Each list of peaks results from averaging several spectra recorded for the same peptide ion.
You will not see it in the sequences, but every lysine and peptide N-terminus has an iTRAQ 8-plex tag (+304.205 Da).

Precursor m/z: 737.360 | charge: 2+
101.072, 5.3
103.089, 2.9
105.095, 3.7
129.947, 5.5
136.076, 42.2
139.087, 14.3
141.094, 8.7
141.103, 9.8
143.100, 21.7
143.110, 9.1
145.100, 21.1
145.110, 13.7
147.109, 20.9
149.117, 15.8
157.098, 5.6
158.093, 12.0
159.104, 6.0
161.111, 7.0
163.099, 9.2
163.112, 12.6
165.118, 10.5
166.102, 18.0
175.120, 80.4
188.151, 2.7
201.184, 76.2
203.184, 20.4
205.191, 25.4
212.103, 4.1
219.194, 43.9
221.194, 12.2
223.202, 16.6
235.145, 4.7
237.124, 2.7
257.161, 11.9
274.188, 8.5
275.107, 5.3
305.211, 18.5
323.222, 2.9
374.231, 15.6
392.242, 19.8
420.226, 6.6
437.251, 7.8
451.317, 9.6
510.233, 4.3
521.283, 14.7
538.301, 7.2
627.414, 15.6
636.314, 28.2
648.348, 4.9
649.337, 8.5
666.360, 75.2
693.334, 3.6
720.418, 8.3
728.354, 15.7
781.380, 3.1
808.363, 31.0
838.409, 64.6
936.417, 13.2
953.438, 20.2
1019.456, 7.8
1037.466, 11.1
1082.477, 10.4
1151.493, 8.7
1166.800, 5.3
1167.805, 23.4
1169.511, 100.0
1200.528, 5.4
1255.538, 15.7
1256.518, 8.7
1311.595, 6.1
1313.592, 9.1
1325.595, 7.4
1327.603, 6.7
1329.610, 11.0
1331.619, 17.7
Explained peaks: y1 (175.12); y2 (274.19); y3 (437.25); y4 (538.30); y5 (666.36); y6 (781.38); y7 (838.41); y8 (953.44); y9 (1082.48); b1 (392.24); b2 (521.28); b3 (636.31); b4 (693.33); b5 (808.36); b6 (936.42); b7 (1037.47); b8 (1200.53); y1-NH3 (158.09); y2-NH3 (257.16); y3-NH3 (420.23); y5-H2O (648.35); y5-NH3 (649.34); b7-H2O (1019.46); precursor-H2O^2 (728.35); imm Q (101.07); imm Y (136.08); cleaved tag (305.21)
Rank 1: SEDGDQTYVR (99%)
Theoretical neutral mass: 1472.7050 Da
Intensity explained: 43%

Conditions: The biological source of the sample is Escherichia coli. Precursor fragmentation: HCD.